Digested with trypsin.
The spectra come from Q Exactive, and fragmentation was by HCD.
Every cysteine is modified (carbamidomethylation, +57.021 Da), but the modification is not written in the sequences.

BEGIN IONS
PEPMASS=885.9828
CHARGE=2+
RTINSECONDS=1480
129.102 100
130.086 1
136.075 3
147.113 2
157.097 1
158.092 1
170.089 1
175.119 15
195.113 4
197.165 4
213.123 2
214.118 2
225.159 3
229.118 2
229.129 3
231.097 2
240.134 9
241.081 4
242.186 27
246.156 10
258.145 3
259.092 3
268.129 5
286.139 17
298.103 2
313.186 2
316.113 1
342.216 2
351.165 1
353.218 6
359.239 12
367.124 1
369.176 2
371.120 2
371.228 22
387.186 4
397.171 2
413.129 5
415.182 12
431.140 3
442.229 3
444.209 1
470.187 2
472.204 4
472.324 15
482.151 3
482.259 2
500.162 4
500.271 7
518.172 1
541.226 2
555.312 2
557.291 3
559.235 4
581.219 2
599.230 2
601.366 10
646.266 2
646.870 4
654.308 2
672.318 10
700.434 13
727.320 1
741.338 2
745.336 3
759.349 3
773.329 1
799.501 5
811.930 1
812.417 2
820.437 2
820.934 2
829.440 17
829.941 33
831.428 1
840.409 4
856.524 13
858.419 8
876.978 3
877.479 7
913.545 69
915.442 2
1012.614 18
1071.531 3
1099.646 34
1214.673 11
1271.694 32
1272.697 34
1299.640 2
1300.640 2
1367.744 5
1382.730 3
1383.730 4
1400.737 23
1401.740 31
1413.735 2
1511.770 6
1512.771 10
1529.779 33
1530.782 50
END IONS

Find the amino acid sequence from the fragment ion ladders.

From precursor m/z 885.9828 and charge 2+, the neutral mass comes to 1769.951 Da.

Beginning at water plus a proton (19.018), read the y ions from the C-terminus:
y1 175.119: +156.101 = R
y2 246.156: +71.037 = A
y3 359.239: +113.083 = L/I
y4 472.324: +113.085 = L/I
y5 601.366: +129.042 = E
y6 700.434: +99.068 = V
y7 799.501: +99.067 = V
y8 856.524: +57.023 = G
y9 913.545: +57.021 = G
y10 1012.614: +99.069 = V
y11 1099.646: +87.032 = S
y12 1214.673: +115.027 = D
y13 1271.694: +57.021 = G
y14 1400.737: +129.043 = E
y15 1529.779: +129.042 = E
End of the y ladder to MH+: 241.18 = a gap (could be K + L/I, in either order)

b ladder, starting at 1.007 for a proton, read from the N-terminus:
b2 242.186: +241.179 = a gap (could be K + L/I, in either order)
b3 371.228: +129.042 = E
b4 500.271: +129.043 = E
b5 557.291: +57.020 = G
b6 672.318: +115.027 = D
b7 759.349: +87.031 = S
b8 858.419: +99.070 = V
b9 915.442: +57.023 = G
b 1071.531: +156.089 = a gap (could be R, or G + V, in either order)
b 1299.640: +228.109 = a gap (could be D + L/I, or E + V, or M + P, in either order)

Combined: (241.179 Da)EEGDSVGGVVELLAR. These steps give only the mass of each gap. L = Leu or Ile.

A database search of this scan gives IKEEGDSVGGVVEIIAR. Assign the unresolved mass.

IK weighs 241.179, for the gap of 241.179.
The peptide's calculated mass is 1769.952 Da.

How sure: almost certain
Fragment ions: 129.102 [internal VG-CO], 157.097 [internal VG], 158.092 [y1-NH3], 175.119 [y1], 214.118 [internal VGG], 225.159 [b2-NH3], 229.118 [internal VE], 229.129 [y2-NH3], 231.097 [internal EE-CO], 240.134 [internal KE-H2O], 241.081 [internal EE-H2O], 242.186 [b2], 246.156 [y2], 258.145 [internal KE], 259.092 [internal EE], 298.103 [internal EEG-H2O], 313.186 [internal VGGV], 316.113 [internal EEG], 342.216 [y3-NH3], 353.218 [b3-H2O], 359.239 [y3], 369.176 [internal KEE-H2O], 371.228 [b3], 387.186 [internal KEE], 431.140 [internal EEGD], 444.209 [internal KEEG], 472.324 [y4], 482.259 [b4-H2O], 500.271 [b4], 557.291 [b5], 601.366 [y5], 654.308 [b6-H2O], 672.318 [b6], 700.434 [y6], 741.338 [b7-H2O], 759.349 [b7], 799.501 [y7], 820.437 [y16-H2O^2], 820.934 [y16-NH3^2], 829.440 [y16^2], 829.941 [y16^2 13C], 840.409 [b8-H2O], 856.524 [y8], 858.419 [b8], 876.978 [precursor-H2O^2], 877.479 [precursor-H2O^2 13C], 913.545 [y9], 915.442 [b9], 1012.614 [y10], 1071.531 [b11], 1099.646 [y11], 1214.673 [y12], 1271.694 [y13], 1272.697 [y13 13C], 1299.640 [b13], 1300.640 [b13 13C], 1382.730 [y14-H2O], 1383.730 [y14-H2O 13C], 1400.737 [y14], 1401.740 [y14 13C], 1511.770 [y15-H2O], 1512.771 [y15-H2O 13C], 1529.779 [y15], 1530.782 [y15 13C]